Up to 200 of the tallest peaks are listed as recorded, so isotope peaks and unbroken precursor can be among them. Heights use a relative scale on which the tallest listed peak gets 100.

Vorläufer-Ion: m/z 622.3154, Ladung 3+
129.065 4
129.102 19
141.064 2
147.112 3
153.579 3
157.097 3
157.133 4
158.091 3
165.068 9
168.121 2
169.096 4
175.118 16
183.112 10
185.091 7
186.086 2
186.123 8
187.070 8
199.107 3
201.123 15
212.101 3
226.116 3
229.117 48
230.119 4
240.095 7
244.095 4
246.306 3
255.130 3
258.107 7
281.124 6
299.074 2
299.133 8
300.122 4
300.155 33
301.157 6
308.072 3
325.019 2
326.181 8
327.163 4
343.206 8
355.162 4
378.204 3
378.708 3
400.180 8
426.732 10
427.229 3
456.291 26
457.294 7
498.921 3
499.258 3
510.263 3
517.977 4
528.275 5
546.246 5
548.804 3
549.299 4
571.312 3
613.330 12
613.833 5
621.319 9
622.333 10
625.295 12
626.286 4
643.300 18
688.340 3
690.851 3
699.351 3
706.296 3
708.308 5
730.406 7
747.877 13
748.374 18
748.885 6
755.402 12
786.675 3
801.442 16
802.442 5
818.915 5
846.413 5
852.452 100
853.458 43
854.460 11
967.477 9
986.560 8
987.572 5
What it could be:
1. IDAAPSNTKDPPSDLPAR | 99%
Elemental formula: C79H129N23O29
Monoisotopic mass: 1863.9327 Da
Share of listed intensity explained: 66%
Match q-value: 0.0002
Species: Nitrospira moscoviensis
Neutral mass: 1863.924 Da
Fragment matches:
157.097 → int PS-CO
158.091 → y1-NH3
169.096 → int AP
175.118 → y1
185.091 → int PS
187.070 → int DA
201.123 → a2
229.117 → b2
230.119 → b2 isotope
258.107 → int DAA
281.124 → int PSN-H2O
299.133 → int PSN
300.155 → b3
301.157 → b3 isotope
326.181 → y3-NH3
327.163 → int AAPS
343.206 → y3
355.162 → int DAAP
378.204 → y7 2+
378.708 → y7 2+ isotope
400.180 → int PSNT
426.732 → y8 2+
427.229 → y8 2+ isotope
456.291 → y4
457.294 → y4 isotope
528.275 → int PSNTK
571.312 → y5
643.300 → int PSNTKD
699.351 → y13 2+
747.877 → y14 2+
748.374 → y14 2+ isotope
755.402 → y7
818.915 → y16 2+
852.452 → y8
853.458 → y8 isotope
854.460 → y8 2nd isotope
967.477 → y9

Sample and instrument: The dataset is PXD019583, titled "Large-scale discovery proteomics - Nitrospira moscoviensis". Sample species: Nitrospira moscoviensis. Digest: trypsin. Acquisition was done on Q Exactive.